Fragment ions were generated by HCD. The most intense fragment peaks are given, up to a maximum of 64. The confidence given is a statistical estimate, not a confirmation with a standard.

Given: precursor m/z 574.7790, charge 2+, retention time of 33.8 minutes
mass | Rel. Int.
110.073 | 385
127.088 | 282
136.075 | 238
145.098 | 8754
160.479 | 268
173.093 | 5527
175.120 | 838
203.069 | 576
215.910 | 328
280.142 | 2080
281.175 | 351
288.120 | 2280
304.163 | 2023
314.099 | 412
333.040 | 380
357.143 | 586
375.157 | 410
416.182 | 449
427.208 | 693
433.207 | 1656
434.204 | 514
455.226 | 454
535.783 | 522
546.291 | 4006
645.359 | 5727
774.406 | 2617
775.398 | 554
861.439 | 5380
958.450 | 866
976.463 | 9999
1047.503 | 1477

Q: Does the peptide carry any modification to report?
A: The answer is no.

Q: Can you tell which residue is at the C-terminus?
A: Arginine [R].

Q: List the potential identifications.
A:
1. TADSEVLEER, probability 0.99

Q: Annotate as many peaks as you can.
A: 145.098 is a(2), 173.093 is b(2), 175.120 is y(1), 203.069 is int DS, 288.120 is b(3), 304.163 is y(2), 357.143 is b(4)-H2O, 375.157 is b(4), 416.182 is y(3)-NH3, 433.207 is y(3), 546.291 is y(4), 645.359 is y(5), 774.406 is y(6), 861.439 is y(7), 958.450 is y(8)-H2O, 976.463 is y(8), 1047.503 is y(9)